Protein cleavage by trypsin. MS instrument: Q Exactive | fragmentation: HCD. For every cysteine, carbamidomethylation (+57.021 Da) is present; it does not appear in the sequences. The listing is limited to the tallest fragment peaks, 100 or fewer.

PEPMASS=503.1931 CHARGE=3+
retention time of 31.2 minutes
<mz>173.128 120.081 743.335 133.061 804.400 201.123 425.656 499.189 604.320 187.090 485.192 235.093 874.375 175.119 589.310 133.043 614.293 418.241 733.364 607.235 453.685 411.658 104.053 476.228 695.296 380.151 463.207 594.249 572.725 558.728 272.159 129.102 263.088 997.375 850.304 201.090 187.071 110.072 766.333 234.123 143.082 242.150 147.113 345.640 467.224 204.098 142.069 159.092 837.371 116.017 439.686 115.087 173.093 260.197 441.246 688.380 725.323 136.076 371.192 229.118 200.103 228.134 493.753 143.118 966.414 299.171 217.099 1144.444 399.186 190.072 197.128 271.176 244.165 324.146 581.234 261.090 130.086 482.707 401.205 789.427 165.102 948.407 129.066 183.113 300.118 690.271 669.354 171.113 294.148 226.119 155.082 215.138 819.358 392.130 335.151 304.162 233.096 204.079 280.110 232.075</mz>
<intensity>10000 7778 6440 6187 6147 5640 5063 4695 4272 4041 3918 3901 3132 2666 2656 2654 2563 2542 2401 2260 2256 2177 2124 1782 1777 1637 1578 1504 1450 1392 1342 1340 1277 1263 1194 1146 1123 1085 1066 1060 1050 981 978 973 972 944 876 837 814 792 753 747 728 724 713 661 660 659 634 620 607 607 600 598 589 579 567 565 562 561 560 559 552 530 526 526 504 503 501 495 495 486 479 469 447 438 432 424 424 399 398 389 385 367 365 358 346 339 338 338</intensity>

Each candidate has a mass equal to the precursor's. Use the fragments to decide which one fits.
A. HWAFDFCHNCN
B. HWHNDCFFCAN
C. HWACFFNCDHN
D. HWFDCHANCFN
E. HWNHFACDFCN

Answer: B

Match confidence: 99%
Annotated peaks: y1 133.061, y2 204.098, b2 324.146, b5 690.271, b5++ 345.640, b6 850.304, b6++ 425.656, b7 997.375, b7++ 499.189, b8 1144.444, b8++ 572.725, y2-NH3 187.071, H immonium 110.072, F immonium 120.081, C(cam) immonium 133.043, W immonium 159.092